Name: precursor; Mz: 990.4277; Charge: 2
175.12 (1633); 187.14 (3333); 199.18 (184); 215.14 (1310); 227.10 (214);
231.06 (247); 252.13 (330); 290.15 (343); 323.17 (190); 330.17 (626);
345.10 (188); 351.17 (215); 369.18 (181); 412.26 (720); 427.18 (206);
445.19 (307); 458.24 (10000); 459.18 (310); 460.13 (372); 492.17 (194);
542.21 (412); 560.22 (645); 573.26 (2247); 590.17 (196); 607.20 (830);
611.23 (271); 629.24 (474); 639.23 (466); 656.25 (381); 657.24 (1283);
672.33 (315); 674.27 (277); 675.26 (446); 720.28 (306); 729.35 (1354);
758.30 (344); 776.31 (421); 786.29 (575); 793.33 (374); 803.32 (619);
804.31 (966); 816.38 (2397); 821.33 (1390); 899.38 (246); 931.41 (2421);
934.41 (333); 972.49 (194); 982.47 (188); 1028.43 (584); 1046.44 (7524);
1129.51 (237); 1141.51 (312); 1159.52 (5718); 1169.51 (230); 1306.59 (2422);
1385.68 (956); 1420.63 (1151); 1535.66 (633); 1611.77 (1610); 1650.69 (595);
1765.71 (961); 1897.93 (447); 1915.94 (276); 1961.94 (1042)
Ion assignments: y1+ = 175.12; y2+ = 290.15; y4+ = 458.24; y5+ = 573.26; y6+ = 672.33; y7+ = 729.35; y8+ = 816.38; y9+ = 931.41; y10+ = 1046.44; y11+ = 1159.52; y12+ = 1306.59; y13+ = 1420.63; y14+ = 1535.66; y15+ = 1650.69; y16+ = 1765.71; b2+ = 215.14; b3+ = 330.17; b4+ = 445.19; b5+ = 560.22; b6+ = 674.27; b7+ = 821.33; b8+ = 934.41; y10-H2O+ = 1028.43; y11-H2O+ = 1141.51; b4-H2O+ = 427.18; b5-H2O+ = 542.21; b6-H2O+ = 656.25; b6-NH3+ = 657.24; b7-H2O+ = 803.32; b7-NH3+ = 804.31; a2+ = 187.14; a7+ = 793.33; internal-DD = 231.06; internal-DDN = 345.10; internal-GVDP = 369.18; internal-DDDN = 460.13; internal-DDNF = 492.17
Top hit: TLDDDNFIDDSGVDPADR, probability 99%
PTMs: none
Formula: C81H122N22O36
Monoisotopic mass: 1978.8392 Da
Mass error: +0.8 ppm
Precursor neutral mass: 1978.841 Da
Stretches of unproven order: T1-L2, P15-A16

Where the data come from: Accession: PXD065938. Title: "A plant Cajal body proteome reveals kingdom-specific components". Derived from Nicotiana benthamiana. Sample details: material: leaf nuclear fractions and isolated Cajal bodies; extract: fluorescence-activated sorted nuclei and particles, crosslink reversed; method: label-free, Orbitrap Exploris 480, top20 HCD; pooled peak list. Proteolysis was carried out with trypsin. Fragments with a clear isotope pattern were recalculated as singly charged ions.